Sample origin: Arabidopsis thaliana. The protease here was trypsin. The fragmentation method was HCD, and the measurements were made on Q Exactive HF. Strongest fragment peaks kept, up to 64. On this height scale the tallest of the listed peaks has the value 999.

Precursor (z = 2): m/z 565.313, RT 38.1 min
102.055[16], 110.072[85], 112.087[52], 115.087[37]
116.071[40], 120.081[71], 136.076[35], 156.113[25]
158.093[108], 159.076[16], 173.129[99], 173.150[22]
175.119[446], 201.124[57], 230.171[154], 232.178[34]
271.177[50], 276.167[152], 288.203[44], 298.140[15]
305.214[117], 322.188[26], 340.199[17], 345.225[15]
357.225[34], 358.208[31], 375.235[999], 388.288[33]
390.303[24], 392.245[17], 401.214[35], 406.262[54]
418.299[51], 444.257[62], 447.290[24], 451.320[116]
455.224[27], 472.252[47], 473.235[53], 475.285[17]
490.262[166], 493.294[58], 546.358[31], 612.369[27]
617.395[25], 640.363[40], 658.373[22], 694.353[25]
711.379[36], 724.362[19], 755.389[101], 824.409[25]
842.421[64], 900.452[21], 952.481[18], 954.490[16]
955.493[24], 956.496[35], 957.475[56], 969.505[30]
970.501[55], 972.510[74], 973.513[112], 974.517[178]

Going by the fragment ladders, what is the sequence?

With a charge of 2+, the precursor at m/z 565.313 amounts to 1128.611 Da as a neutral molecule.

y series read C-terminus first; origin at water plus a proton (19.018):
y1 175.119: +156.101 = R
y2 288.203: +113.084 = L/I
y3 375.235: +87.032 = S
y4 490.262: +115.027 = possibly D
y6 724.362: +234.100 = maybe A + Y, or F + S, or H + P; order not shown
Last y -> MH+ (whole peptide): 405.26 = T with the terminal +304.21

b ions in order from the N-terminus, measured from a proton (1.007):
b1 406.262: +405.255 = T with the terminal +304.21
b2 493.294: +87.032 = S
b3 640.363: +147.069 = F
b4 755.389: +115.026 = possibly D
b5 842.421: +87.032 = S
From: last b ion; to: whole peptide (MH+ - H2O); difference: 269.19 = maybe L/I + R; order not shown

Result: (+304.21)-TSF[115.026 Da]SLR, incomplete where a mass is shown. I and L are not distinguished.

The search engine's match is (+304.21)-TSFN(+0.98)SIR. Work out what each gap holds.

115.026: N(+0.98), 115.027 by calculation
The whole peptide comes to 1128.610 Da, against 1128.611 measured.

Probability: 0.99
Annotated peaks:
ion	m/z
R-NH3 immonium	112.087
F immonium	120.081
y1-NH3	158.093
SI-CO internal	173.129
y1	175.119
SI internal	201.124
y2-NH3	271.177
y2	288.203
intact tag	305.214
y3-H2O	357.225
y3-NH3	358.208
y3	375.235
b1	406.262
y4-H2O	472.252
y4-NH3	473.235
b2-H2O	475.285
y4	490.262
b2	493.294
a3	612.369
b3	640.363
y6	724.362
b4	755.389
b5-H2O	824.409
b5	842.421